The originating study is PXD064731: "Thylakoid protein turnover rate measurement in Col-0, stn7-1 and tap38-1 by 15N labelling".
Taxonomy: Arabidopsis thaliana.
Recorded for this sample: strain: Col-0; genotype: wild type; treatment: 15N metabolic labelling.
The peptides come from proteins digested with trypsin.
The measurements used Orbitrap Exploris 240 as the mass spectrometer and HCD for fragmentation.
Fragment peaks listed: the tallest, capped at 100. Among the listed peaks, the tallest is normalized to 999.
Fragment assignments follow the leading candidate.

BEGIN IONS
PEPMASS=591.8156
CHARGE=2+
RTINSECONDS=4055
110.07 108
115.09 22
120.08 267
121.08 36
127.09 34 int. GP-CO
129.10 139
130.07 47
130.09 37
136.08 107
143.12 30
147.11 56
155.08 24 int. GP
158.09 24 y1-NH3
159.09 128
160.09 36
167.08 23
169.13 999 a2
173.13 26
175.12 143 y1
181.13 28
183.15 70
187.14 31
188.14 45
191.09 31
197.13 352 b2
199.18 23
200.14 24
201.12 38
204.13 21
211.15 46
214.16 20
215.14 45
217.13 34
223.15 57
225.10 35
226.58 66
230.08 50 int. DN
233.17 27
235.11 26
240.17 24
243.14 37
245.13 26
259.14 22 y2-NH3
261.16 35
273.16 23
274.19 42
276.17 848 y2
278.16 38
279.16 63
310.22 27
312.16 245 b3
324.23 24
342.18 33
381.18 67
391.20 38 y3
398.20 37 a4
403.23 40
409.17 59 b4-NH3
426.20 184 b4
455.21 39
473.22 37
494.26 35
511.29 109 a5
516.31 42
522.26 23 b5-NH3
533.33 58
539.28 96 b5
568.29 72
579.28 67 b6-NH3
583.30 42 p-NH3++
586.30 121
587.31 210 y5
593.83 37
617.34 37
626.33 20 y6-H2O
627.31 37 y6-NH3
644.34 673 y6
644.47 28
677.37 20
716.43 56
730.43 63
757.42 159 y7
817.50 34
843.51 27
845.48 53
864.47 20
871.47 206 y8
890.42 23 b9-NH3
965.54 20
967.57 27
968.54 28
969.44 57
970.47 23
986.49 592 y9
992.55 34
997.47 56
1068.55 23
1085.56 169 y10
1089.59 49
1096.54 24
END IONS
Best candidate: PVDNLGPVDTR (secure)
Mass error: +10.6 ppm
Matched intensity: 62%
Bonds covered: 9 of 10
Protein: ATP synthase subunit beta, chloroplastic (atpB, P19366)
Organism: Arabidopsis thaliana
Observed mass: 1181.617 Da
Termini: one end was not made by the enzyme
Order not shown by the fragments: P7-V8